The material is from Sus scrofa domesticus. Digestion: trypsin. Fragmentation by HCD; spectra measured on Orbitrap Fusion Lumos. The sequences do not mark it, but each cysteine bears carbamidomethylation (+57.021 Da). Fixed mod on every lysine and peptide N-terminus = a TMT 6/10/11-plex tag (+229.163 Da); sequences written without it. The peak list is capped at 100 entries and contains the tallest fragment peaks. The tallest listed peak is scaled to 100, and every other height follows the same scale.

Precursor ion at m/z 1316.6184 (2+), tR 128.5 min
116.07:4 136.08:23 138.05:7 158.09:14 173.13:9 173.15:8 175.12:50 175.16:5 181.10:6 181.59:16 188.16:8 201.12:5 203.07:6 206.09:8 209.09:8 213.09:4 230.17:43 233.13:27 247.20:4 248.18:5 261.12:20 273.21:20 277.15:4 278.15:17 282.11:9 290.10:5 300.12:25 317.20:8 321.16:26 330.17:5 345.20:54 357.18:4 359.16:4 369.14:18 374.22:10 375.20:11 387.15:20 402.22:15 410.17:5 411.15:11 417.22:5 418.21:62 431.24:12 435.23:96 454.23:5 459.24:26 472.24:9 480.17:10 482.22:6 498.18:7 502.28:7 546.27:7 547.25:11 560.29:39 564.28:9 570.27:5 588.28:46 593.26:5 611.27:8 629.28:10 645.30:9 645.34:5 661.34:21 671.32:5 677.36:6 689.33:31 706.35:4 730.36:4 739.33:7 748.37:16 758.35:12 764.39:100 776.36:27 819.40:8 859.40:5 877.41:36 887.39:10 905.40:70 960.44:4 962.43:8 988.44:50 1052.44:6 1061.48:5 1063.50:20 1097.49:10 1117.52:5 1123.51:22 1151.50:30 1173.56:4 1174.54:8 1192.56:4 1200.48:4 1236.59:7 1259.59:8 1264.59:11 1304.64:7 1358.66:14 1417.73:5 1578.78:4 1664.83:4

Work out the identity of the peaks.
* 175.12 = y1 +R
* 435.23 = y3 +PY
* 564.28 = y4 +E
* 677.36 = y5 +I
* 764.39 = y6 +S
* 1063.50 = y9 +PSD
* 1304.64 = y11 +IQ
* 1417.73 = y12 +L
* 345.20 = b1 +N[Deamidated]
* 402.22 = b2 +G
* 459.24 = b3 +G
* 588.28 = b4 +E
* 689.33 = b5 +T
* 776.36 = b6 +S
* 905.40 = b7 +E
* 1052.44 = b8 +M[Oxidation]
* 158.09 = y1-NH3
* 321.16 = y2-NH3
* 417.22 = y3-H2O
* 418.21 = y3-NH3
* 546.27 = y4-H2O
* 547.25 = y4-NH3
* 1173.56 = y10-H2O
* 1174.54 = y10-NH3
* 570.27 = b4-H2O
* 671.32 = b5-H2O
* 758.35 = b6-H2O
* 887.39 = b7-H2O
* 988.44 = b8-CH4SO
* 1151.50 = b9-CH4SO
* 1264.59 = b10-CH4SO
* 317.20 = a1
* 374.22 = a2
* 431.24 = a3
* 560.29 = a4
* 661.34 = a5
* 748.37 = a6
* 877.41 = a7
* 173.13 = int. SI-CO
* 201.12 = int. SI
* 203.07 = int. SD
* 233.13 = int. PY-CO
* 261.12 = int. PY
* 277.15 = int. YL
* 282.11 = int. PSD-H2O
* 290.10 = int. SDS
* 300.12 = int. PSD
* 330.17 = int. SIE
* 387.15 = int. PSDS
* 629.28 = int. PSDSIE
* 136.08 = Y immonium
* 230.17 = cleaved tag

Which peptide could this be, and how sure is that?
N[Deamidated]GGETSEM[Oxidation]YLIQPSDSIEPYR, very high

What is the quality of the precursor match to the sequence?
Taking 1316.6179 as the calculated m/z, the error equals +0.4 ppm.

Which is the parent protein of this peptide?
Fibrinogen beta chain (A0A8D0Z5X4), residues 251 to 271; the same sequence is also encoded elsewhere (other genes: 8).